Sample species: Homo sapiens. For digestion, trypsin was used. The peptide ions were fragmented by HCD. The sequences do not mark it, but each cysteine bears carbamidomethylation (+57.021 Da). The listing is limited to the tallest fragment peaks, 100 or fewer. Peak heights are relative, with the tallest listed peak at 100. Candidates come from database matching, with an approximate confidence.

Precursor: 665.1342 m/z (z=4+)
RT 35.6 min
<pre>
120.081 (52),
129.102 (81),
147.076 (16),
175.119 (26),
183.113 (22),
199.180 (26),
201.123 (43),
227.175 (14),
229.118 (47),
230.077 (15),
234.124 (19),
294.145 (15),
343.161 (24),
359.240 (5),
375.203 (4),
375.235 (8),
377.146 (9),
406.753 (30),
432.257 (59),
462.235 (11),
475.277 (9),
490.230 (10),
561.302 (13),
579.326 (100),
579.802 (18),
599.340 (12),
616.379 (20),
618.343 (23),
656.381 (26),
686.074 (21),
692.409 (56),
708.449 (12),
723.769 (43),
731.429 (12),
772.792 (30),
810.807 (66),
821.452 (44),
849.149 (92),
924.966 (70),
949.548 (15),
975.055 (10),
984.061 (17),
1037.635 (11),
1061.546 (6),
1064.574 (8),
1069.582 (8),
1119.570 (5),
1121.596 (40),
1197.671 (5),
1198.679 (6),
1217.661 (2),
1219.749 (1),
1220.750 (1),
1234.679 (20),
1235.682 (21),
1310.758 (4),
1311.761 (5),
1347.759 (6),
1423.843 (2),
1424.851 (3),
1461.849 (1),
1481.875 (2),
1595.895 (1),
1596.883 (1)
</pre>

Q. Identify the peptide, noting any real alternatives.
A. LDNFINRPVKLIIGDKEIFGISR
Confidence in the match: 0.99

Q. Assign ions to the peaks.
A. imm(F) at 120.08, y1 at 175.12, internal-LI-28 at 199.18, a2 at 201.12, internal-LI at 227.18, b2 at 229.12, internal-DN at 230.08, b3 at 343.16, internal-NFI at 375.20, y3 at 375.24, internal-DNF at 377.15, y4 at 432.26, a4 at 462.24, y8^2+ at 475.28, b4 at 490.23, y10^2+ at 561.30, y5 at 579.33, b10^2+ at 599.34, y6 at 692.41, y7 at 821.45, y8 at 949.55, b17-17^2+ at 975.06, y9 at 1064.57, b9 at 1069.58, y10 at 1121.60, b10 at 1197.67, b21^2+ at 1198.68, y11-17 at 1217.66, y11 at 1234.68, y11 iso1 at 1235.68, b11 at 1310.76, b11 iso1 at 1311.76, y12 at 1347.76, b12 at 1423.84, b12 iso1 at 1424.85